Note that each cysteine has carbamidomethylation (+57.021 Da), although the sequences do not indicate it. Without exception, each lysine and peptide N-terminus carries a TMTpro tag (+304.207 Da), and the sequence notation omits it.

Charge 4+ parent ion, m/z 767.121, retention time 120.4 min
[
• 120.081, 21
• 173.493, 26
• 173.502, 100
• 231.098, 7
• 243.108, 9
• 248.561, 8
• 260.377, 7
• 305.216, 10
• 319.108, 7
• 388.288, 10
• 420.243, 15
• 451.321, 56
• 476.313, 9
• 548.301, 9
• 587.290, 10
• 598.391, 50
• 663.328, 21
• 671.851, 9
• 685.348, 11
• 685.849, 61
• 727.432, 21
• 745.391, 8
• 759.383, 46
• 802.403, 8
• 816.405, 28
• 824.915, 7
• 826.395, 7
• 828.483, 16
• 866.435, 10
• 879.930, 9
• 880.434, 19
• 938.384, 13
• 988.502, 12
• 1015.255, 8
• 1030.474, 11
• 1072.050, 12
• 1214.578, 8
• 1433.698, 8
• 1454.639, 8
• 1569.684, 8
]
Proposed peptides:
1. DQDCDKFNQCGTCTEFK - almost certain, 99%
Modifications: only the fixed ones; Elemental formula: C110[13C]21H204N28[15N]6O43S3; Calculated mass: 3064.4510 Da; Intensity explained: 58%; From protein: Cathepsin Z (Ctsz, Q9WUU7); Location: 163-179; Organism: Mus musculus; Order not shown by the fragments: C4-D5, C10-C13
Fragment assignments: y1 at 451.321 | y2 at 598.391 | y3 at 727.432 | y4 at 828.483 | b1 at 420.243 | b2 at 548.301 | b3 at 663.328 | b5 at 938.384 | b6++ at 685.849 | b7++ at 759.383 | b8++ at 816.405 | b9++ at 880.434 | b12-H2O++ at 1030.474 | int. TE at 231.098 | int. NQ at 243.108 | int. CGT at 319.108 | Imm-F at 120.081 | cleaved tag at 305.216

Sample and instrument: Sample organism: Mus musculus. Digested with trypsin. Acquired on Orbitrap Fusion with HCD.